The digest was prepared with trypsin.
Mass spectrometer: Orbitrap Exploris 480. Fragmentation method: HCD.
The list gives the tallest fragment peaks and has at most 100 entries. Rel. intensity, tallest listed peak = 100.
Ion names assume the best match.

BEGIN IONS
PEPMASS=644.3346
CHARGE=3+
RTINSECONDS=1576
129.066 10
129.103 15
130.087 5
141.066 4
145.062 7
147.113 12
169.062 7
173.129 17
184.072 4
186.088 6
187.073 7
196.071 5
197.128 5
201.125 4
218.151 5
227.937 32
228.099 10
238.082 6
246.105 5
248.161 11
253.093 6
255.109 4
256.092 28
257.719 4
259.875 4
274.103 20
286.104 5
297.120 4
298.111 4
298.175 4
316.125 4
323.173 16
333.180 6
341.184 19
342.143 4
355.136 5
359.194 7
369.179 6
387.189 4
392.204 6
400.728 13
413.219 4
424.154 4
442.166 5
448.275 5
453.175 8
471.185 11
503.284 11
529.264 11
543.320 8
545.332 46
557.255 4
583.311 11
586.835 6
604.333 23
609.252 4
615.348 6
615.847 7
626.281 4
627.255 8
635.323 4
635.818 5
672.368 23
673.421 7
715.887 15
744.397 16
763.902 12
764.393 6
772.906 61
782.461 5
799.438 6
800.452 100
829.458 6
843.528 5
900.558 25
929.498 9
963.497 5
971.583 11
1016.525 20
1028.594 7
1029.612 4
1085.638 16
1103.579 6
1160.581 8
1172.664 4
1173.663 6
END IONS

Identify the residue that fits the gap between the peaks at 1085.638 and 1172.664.
They sit 87.026 apart, and that matches serine (S) (residue mass 87.032).

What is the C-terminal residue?
Lysine, K.

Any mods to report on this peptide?
No, nothing to report.

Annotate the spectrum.
y1 = 147.113, y2 = 248.161, y4 = 448.275, y5 = 545.332, y6 = 673.421, y8 = 843.528, y9 = 900.558, y10 = 971.583, y12 = 1085.638, y12(2+) = 543.320, y13 = 1172.664, y13(2+) = 586.835, y14(2+) = 615.348, y16(2+) = 672.368, y17(2+) = 715.887, y18(2+) = 744.397, y19(2+) = 772.906, y20(2+) = 829.458, b2 = 187.073, b3 = 274.103, b4 = 387.189, y1-H2O = 129.103, y1-NH3 = 130.087, y19-H2O(2+) = 763.902, y19-NH3(2+) = 764.393, b2-H2O = 169.062, b3-H2O = 256.092, b4-H2O = 369.179, a3 = 246.105, a4 = 359.194, internal GA = 129.066, internal GS = 145.062, internal SI-CO = 173.129, internal GGA = 186.088, internal SI = 201.125, internal PSI = 298.175, y14(2+)+i = 615.847, y13+i = 1173.663

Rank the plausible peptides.
- EGSIGGSGGGSGGAGGLKPSITK, firm

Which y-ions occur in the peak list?
y1, y2, y4, y5, y6, y8, y9, y10, y12, y13, y14, y16, y17, y18, y19 and y20.

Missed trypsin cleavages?
None.

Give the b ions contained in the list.
b2, b3 and b4.

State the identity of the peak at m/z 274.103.
The ion b3 gives the peak at m/z 274.103; it corresponds to the first 3 residues (EGS), charge 1+.